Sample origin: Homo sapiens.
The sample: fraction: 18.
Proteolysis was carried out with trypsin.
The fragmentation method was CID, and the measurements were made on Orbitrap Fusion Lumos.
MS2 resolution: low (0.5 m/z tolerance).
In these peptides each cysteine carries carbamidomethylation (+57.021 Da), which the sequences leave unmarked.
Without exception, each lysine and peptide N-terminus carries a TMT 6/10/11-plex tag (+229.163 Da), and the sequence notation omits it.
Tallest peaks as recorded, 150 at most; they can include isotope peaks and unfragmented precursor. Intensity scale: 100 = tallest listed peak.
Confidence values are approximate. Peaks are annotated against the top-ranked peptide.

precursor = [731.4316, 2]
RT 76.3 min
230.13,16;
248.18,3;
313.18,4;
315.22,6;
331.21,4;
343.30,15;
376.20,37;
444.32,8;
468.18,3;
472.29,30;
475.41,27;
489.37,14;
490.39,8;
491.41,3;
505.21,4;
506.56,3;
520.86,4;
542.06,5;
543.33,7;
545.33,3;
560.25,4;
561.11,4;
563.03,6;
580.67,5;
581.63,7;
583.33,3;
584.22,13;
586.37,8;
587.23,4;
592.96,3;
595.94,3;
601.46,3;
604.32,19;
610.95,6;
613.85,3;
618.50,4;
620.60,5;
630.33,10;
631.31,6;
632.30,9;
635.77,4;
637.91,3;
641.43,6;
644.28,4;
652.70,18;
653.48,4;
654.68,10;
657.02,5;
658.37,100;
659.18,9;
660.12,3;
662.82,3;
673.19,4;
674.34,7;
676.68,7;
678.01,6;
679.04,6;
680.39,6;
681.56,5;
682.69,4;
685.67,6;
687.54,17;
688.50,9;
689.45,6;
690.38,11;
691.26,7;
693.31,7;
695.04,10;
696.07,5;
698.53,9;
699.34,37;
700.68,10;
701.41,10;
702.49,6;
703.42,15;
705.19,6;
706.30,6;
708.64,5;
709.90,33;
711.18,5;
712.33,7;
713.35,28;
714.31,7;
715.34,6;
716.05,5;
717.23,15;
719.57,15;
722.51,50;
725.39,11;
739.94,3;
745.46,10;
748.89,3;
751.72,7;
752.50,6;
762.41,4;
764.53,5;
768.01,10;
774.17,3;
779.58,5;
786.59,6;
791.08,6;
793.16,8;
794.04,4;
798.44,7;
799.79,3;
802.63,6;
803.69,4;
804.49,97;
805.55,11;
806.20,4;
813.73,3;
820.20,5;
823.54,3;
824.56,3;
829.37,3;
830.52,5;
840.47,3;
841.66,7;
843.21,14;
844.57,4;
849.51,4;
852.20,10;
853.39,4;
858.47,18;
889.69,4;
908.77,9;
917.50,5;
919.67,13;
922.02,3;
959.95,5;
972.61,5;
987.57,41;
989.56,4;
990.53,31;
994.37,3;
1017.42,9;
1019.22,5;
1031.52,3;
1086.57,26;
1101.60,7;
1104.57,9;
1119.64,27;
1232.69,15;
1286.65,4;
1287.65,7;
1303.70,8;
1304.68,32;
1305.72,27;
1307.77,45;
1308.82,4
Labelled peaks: y1 +K at 376.20, y2 +V at 475.41, y3 +E at 604.32, y5 +SL at 804.49, y7 +AD at 990.53, y8 +E at 1119.64, b1 +L at 343.30, b2 +E at 472.29, b3 +A at 543.33, b4 +D at 658.37, b5 +S at 745.46, b6 +L at 858.47, b7 +E at 987.57, b8 +V at 1086.57, y3-H2O at 586.37, y7-H2O at 972.61, y8-H2O at 1101.60, b6-H2O at 840.47, a1 at 315.22, a2 at 444.32, a4 at 630.33, prec-H2O++ at 722.51, y3-H2O iso1 at 587.23, b4 iso1 at 659.18, y5 iso1 at 805.55
Top hit: LEADSLEVK (almost certain)
Mods: only the fixed ones | Elemental formula: C59[13C]8H114N12[15N]2O21 | Calculated monoisotopic mass: 1460.8492 Da | Precursor mass error: -0.4 ppm | Bond coverage: 8 of 8 | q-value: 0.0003 | Precursor neutral mass: 1460.849 Da | Residues whose order the peaks leave open: none